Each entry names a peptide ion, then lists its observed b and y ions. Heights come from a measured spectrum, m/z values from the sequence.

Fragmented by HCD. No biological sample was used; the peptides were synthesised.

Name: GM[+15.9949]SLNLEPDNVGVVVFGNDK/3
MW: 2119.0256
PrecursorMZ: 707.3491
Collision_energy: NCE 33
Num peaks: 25
147.113 16 y1
205.064 13 b2
262.140 12 y2
292.096 12 b3
376.183 13 y3
405.180 4 b4
433.204 53 y4
519.223 8 b5
580.273 100 y5
632.307 12 b6
679.341 81 y6
680.349 28 y13++
761.350 19 b7
778.409 80 y7
801.412 14 y15++
877.478 16 y8
934.499 90 y9
973.430 3 b9
1033.568 6 y10
1087.472 13 b10
1147.611 5 y11
1243.562 10 b12
1262.638 5 y12
1342.631 5 b13
1359.690 5 y13

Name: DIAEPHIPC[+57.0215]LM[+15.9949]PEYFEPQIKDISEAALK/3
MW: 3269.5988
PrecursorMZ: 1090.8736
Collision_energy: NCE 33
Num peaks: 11
147.113 70 y1
229.118 19 b2
260.197 56 y2
300.155 13 b3
331.234 36 y3
402.271 49 y4
429.198 18 b4
531.314 32 y5
873.446 28 b8
1213.082 100 b20++
1327.137 23 b22++

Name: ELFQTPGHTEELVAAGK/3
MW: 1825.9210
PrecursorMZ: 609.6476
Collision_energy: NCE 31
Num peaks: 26
147.113 26 y1
204.134 11 y2
243.134 13 b2
275.171 8 y3
346.208 9 y4
390.202 2 b3
445.277 1 y5
459.251 1 y9++
518.261 1 b4
527.780 7 y10++
556.291 2 y11++
558.361 1 y6
570.770 2 b10++
604.817 22 y12++
619.309 1 b5
635.291 1 b11++
655.341 100 y13++
687.404 2 y7
741.367 1 b13++
792.904 11 y15++
816.446 2 y8
917.494 3 y9
1111.574 1 y11
1208.627 2 y12
1269.575 1 b11
1309.675 2 y13

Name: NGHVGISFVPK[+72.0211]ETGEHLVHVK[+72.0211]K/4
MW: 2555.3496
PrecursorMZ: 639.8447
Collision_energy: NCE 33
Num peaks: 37
147.113 8 y1
292.182 1 y4++
309.131 12 b3
333.172 2 b7++
347.229 25 y2
398.258 1 y6++
406.706 3 b8++
407.231 1 y10+++
408.199 11 b4
446.297 11 y3
456.240 2 b9++
465.220 6 b5
466.787 1 y7++
542.270 1 b15+++
549.302 43 y13+++
559.819 1 y9++
578.305 19 b6
582.325 4 y14+++
583.356 19 y4
610.343 5 y10++
660.358 2 y16+++
665.337 23 b7
674.865 5 y11++
682.425 9 y5
737.383 1 b20+++
748.381 1 b14++
774.923 11 y12++
795.509 5 y6
812.405 36 b8
823.449 100 y13++
872.983 2 y14++
911.473 11 b9
932.568 5 y7
1118.632 4 y9
1219.679 9 y10
1221.661 3 y21++
1348.722 10 y11

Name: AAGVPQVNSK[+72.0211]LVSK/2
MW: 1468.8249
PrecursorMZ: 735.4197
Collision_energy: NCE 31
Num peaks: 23
143.081 19 b2
147.113 39 y1
200.103 94 b3
234.145 36 y2
299.171 22 b4
333.213 21 y3
396.224 4 b5
446.297 4 y4
473.782 1 y8++
524.283 7 b6
569.317 9 b11++
586.338 82 y10++
623.351 3 b7
635.872 1 y11++
646.413 5 y5
664.383 1 y12++
733.445 7 y6
824.426 1 b9
847.488 12 y7
946.557 20 y8
1074.615 13 y9
1137.626 1 b11
1171.668 100 y10

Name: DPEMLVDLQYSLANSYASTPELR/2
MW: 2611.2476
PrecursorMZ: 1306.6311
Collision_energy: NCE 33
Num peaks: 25
175.119 21 y1
213.087 18 b2
288.203 36 y2
342.130 100 b3
473.170 67 b4
514.298 63 y4
586.254 89 b5
615.346 18 y5
685.323 44 b6
702.378 27 y6
773.415 21 y7
800.349 27 b7
913.434 21 b8
936.479 19 y8
1023.511 21 y9
1041.492 8 b9
1137.553 35 y10
1204.555 3 b10
1208.591 45 y11
1321.675 23 y12
1408.707 56 y13
1571.770 54 y14
1699.829 30 y15
1812.913 18 y16
1927.940 24 y17

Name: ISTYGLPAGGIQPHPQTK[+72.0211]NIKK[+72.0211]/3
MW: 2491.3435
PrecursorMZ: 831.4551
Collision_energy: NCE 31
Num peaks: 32
110.071 4 y1++
201.123 9 b2
219.134 8 y1
302.171 4 b3
347.229 24 y2
460.313 1 y3
522.256 9 b5
574.356 4 y4
619.349 1 y9++
635.340 4 b6
667.875 8 y10++
731.904 1 y11++
732.393 4 b7
774.472 2 y5
788.446 6 y12++
845.468 13 y14++
860.451 1 b9
875.520 1 y6
880.986 6 y15++
929.513 100 y16++
986.055 1 y17++
1003.578 1 y7
1014.565 4 y18++
1073.568 1 b20++
1096.097 2 y19++
1100.631 9 y8
1146.621 3 y20++
1237.690 2 y9
1334.743 15 y10
1462.801 1 y11
1575.885 1 y12
1760.965 1 y15

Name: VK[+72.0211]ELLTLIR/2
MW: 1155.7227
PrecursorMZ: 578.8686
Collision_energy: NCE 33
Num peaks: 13
175.119 11 y1
288.203 3 y2
300.192 24 b2
401.287 3 y3
429.234 15 b3
429.276 1 y7++
502.335 17 y4
529.334 7 y8++
542.318 1 b4
615.419 23 y5
728.503 37 y6
857.545 100 y7
1057.662 17 y8

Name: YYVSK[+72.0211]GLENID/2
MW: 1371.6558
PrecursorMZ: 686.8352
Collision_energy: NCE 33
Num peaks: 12
134.045 8 y1
247.129 35 y2
327.134 100 b2
357.179 20 b5++
385.690 5 b6++
426.202 23 b3
513.234 10 b4
713.350 17 b5
770.372 34 b6
883.456 20 b7
1012.499 22 b8
1126.542 8 b9

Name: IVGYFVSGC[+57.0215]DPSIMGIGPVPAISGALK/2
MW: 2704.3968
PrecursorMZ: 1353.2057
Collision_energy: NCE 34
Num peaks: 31
147.113 4 y1
213.160 11 b2
260.197 4 y2
270.181 13 b3
331.234 4 y3
388.255 12 y4
433.245 6 b4
475.287 30 y5
580.313 11 b5
588.372 13 y6
659.409 2 y7
679.381 6 b6
756.461 100 y8
766.413 2 b7
823.435 1 b8
855.530 2 y9
952.583 17 y10
1009.604 67 y11
1098.492 4 b10
1122.688 7 y12
1179.710 25 y13
1282.577 1 b12
1310.750 21 y14
1395.661 1 b13
1423.834 3 y15
1510.866 3 y16
1583.723 1 b15
1607.919 23 y17
1722.946 3 y18
1882.977 1 y19
1939.998 2 y20

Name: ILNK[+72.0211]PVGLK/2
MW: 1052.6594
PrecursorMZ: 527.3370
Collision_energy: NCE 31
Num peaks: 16
147.113 33 y1
227.175 34 b2
260.197 5 y2
317.218 17 y3
341.218 17 b3
357.231 8 y6++
414.253 14 y7++
470.795 24 y8++
513.340 81 y5
541.334 3 b4
638.387 1 b5
713.456 31 y6
737.456 1 b6
794.477 4 b7
827.499 100 y7
940.583 29 y8

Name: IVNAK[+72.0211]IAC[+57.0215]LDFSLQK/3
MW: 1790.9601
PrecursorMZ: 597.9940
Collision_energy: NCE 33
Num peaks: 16
147.113 19 y1
213.160 27 b2
275.171 25 y2
299.682 13 b5++
327.203 31 b3
356.224 6 b6++
388.255 19 y3
391.742 4 b7++
398.240 39 b4
475.287 40 y4
598.356 84 b5
622.356 57 y5
711.440 32 b6
737.383 100 y6
782.477 11 b7
850.467 63 y7

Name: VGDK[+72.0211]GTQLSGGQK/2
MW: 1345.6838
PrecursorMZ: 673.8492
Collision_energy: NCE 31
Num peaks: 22
147.113 53 y1
157.097 19 b2
272.124 15 b3
275.171 14 y2
332.193 14 y3
389.214 22 y4
472.240 24 b4
476.246 49 y5
529.262 18 b5
538.291 3 y10++
589.330 31 y6
595.804 3 y11++
624.315 5 y12++
630.309 27 b6
717.389 25 y7
758.368 5 b7
818.437 34 y8
875.458 100 y9
958.484 7 b9
1075.574 10 y10
1190.601 5 y11
1247.623 12 y12